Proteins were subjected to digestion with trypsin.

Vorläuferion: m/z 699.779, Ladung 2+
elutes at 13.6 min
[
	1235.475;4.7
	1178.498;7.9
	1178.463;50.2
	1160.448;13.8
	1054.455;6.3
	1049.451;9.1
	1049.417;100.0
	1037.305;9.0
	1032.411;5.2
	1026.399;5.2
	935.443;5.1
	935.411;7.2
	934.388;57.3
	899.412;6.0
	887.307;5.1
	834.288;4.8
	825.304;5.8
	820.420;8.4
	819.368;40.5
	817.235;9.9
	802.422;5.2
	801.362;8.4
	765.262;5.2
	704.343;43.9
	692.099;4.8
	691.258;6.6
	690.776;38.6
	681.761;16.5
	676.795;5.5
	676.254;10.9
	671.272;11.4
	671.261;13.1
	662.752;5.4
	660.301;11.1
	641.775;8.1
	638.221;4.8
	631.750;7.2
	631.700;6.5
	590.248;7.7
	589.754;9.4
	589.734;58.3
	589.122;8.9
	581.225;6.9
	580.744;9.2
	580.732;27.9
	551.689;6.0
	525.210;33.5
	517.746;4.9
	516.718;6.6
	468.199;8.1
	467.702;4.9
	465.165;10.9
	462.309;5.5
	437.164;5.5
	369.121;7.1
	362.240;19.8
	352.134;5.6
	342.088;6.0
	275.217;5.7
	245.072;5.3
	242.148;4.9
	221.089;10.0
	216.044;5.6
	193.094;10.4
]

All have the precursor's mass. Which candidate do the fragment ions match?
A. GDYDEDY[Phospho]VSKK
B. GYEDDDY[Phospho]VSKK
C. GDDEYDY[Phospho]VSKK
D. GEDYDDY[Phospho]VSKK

B, which is GYEDDDY[Phospho]VSKK.

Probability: 0.99
Assignments: 1049.417 [y8] | 589.734 [y9^2] | 934.388 [y7] | 1178.463 [y9] | 704.343 [y5] | 819.368 [y6] | 690.776 [precursor-H2O^2] | 525.210 [y8^2] | 580.732 [y9-H2O^2] | 362.240 [y3] | 1160.448 [y9-H2O] | 671.261 [y10^2] | 465.165 [b4] | 193.094 [a2] | 221.089 [b2] | 1037.305 [b8] | 589.122 [internal DDDY[Phospho]] | 801.362 [y6-H2O] | 581.225 [y9-NH3^2] | 691.258 [precursor-NH3^2] | 216.044 [immonium Y(ph)] | 437.164 [a4] | 662.752 [y10-NH3^2] | 1032.411 [y8-NH3] | 467.702 [y7^2]